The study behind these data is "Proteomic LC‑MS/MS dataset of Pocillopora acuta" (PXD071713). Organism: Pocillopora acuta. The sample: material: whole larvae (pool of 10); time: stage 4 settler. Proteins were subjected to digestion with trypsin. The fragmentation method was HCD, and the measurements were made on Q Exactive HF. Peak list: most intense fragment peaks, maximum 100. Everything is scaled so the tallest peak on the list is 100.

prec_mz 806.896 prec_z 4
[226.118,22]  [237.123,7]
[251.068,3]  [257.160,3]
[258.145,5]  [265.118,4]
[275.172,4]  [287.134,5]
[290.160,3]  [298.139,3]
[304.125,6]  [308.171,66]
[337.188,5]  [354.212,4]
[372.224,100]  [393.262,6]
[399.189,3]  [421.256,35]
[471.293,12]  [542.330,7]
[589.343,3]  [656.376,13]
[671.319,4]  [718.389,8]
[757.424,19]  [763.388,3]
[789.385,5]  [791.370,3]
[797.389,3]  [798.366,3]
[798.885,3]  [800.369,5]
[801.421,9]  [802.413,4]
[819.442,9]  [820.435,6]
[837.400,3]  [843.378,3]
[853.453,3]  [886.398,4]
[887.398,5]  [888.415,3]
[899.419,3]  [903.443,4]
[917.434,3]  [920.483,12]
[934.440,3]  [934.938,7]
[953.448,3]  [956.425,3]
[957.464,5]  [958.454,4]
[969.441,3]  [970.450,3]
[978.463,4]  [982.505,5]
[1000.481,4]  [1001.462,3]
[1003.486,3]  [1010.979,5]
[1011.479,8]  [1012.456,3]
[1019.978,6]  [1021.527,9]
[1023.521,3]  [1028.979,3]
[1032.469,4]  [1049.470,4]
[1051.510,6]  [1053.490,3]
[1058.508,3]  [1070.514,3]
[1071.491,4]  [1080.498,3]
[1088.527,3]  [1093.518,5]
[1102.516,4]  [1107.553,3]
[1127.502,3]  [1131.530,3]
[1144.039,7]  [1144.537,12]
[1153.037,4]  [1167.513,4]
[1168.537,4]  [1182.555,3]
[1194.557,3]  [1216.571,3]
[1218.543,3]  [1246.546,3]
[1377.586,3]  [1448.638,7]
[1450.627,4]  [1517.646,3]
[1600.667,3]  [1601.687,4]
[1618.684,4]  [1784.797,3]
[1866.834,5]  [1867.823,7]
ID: GHLLPAETYSFTDDHLASTFTYTNAVPQK 99%
Mods: none
Backbone bonds with an ion: 18 of 28
Order not shown by the fragments: G1-L3, P5-A6, S10-L16, Q28-K29
Ion assignments: {"int PQ": 226.12, "int TY-CO": 237.12, "y2-H2O": 257.16, "y2-NH3": 258.15, "int TY": 265.12, "y2": 275.17, "int TNA": 287.13, "b3-H2O": 290.16, "int PAE": 298.14, "b3": 308.17, "y3-H2O": 354.21, "y3": 372.22, "a4": 393.26, "int PAET": 399.19, "b4": 421.26, "y4": 471.29, "y5": 542.33, "b6": 589.34, "y6": 656.38, "b7": 718.39, "y7": 757.42, "b8-H2O": 801.42, "b8": 819.44, "b16 2+": 899.42, "y8-NH3": 903.44, "y8": 920.48, "b17 2+": 934.94, "b18-H2O 2+": 969.44, "b18 2+": 978.46, "b9": 982.51, "b19-H2O 2+": 1019.98, "y9": 1021.53, "b19 2+": 1028.98, "b10-H2O": 1051.51, "b20-H2O 2+": 1093.52, "b20 2+": 1102.52, "b21-H2O 2+": 1144.04, "b21-H2O 2+ M+1": 1144.54, "b21 2+": 1153.04, "y21-H2O 2+": 1194.56}